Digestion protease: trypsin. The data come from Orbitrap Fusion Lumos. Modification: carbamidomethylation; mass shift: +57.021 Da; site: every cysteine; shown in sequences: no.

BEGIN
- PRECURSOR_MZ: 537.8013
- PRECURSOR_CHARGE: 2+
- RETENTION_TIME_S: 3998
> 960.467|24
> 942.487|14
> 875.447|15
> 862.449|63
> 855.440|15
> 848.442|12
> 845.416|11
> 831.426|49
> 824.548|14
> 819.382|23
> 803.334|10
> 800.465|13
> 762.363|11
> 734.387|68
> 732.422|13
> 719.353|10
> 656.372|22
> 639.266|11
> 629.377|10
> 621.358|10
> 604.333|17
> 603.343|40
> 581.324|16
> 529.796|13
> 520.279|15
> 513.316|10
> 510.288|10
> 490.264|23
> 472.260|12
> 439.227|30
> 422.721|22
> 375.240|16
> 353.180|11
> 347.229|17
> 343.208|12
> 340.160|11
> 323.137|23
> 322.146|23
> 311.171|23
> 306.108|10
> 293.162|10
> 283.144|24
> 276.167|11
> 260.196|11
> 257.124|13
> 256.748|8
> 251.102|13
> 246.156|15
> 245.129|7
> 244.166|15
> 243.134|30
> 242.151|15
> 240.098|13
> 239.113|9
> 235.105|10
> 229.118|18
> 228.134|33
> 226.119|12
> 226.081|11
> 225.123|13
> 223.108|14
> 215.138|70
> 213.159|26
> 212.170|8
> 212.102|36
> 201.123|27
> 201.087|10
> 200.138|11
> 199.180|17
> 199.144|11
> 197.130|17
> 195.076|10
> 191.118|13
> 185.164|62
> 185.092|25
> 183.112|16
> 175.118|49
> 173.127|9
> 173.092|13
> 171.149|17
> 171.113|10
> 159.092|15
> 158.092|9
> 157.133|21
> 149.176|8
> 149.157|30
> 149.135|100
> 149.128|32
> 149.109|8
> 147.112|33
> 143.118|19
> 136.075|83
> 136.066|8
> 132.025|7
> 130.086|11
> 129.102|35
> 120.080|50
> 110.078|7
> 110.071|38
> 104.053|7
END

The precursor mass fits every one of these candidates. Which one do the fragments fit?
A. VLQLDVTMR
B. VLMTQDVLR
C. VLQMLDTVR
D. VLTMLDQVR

VLQMLDTVR, option C.

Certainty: high, 99%
Fragment assignments:
- 175.118: y1
- 375.240: y3
- 490.264: y4
- 603.343: y5
- 734.387: y6
- 862.449: y7
- 213.159: b2
- 472.260: b4
- 158.092: y1-NH3
- 845.416: y7-NH3
- 422.721: y7-H2O++
- 185.164: a2
- 104.053: immonium M